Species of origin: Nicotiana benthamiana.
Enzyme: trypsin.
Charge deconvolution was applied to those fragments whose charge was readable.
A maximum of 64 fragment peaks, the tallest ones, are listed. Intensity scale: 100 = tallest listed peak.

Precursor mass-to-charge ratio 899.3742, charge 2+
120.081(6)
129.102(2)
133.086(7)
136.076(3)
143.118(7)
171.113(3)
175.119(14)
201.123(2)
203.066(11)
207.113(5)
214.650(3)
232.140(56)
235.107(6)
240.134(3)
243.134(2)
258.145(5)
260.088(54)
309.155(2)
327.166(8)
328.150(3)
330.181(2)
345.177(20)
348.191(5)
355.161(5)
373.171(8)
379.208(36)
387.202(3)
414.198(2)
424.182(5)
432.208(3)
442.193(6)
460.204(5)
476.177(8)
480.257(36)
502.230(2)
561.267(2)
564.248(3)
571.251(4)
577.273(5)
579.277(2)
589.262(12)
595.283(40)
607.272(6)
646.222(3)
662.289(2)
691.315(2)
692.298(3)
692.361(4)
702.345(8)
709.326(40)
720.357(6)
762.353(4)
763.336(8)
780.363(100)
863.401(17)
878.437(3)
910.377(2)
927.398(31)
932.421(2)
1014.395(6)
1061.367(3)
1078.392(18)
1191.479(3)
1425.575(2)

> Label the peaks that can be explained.
120.081 imm F | 143.118 GL-28 internal | 171.113 GL internal | 175.119 y1 | 201.123 LS internal | 203.066 b2 | 207.113 SF-28 internal | 232.140 y2 | 235.107 SF internal | 240.134 GLS-18 internal | 258.145 GLS internal | 260.088 b3 | 330.181 LSF-18 internal | 345.177 a4 | 348.191 LSF internal | 355.161 b4-18 | 373.171 b4 | 379.208 y3 | 432.208 a5 | 442.193 b5-18 | 460.204 b5 | 480.257 y4 | 577.273 y5-18 | 579.277 a6 | 589.262 b6-18 | 595.283 y5 | 607.272 b6 | 691.315 y6-18 | 692.298 y6-17 | 692.361 a7 | 702.345 b7-18 | 709.326 y6 | 720.357 b7 | 762.353 y7-18 | 763.336 y7-17 | 780.363 y7 | 863.401 y8-64 | 910.377 y8-17 | 927.398 y8 | 1014.395 y9-64 | 1061.367 y9-17 | 1078.392 y9 | 1191.479 y10 | 1425.575 y12

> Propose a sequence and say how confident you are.
SDGLSFLC[Trioxidation]M[Oxidation]ANDTFGR (90%)

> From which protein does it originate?
Vesicle-associated membrane protein 714 isoform X1 (LOC104237012, A0A1U7XR09, Nicotiana sylvestris), residues 58 to 73; the same sequence is also encoded elsewhere (other genes: 1).

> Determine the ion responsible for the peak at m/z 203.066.
The ion b2 gives the peak at m/z 203.066; it corresponds to the first 2 residues (SD), charge 1+.

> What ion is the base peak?
The identity of the m/z 780.363 peak is y7: the last 7 residues (ANDTFGR), charge 1+.

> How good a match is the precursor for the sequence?
The error is -0.4 ppm, given a calculated m/z of 899.3746.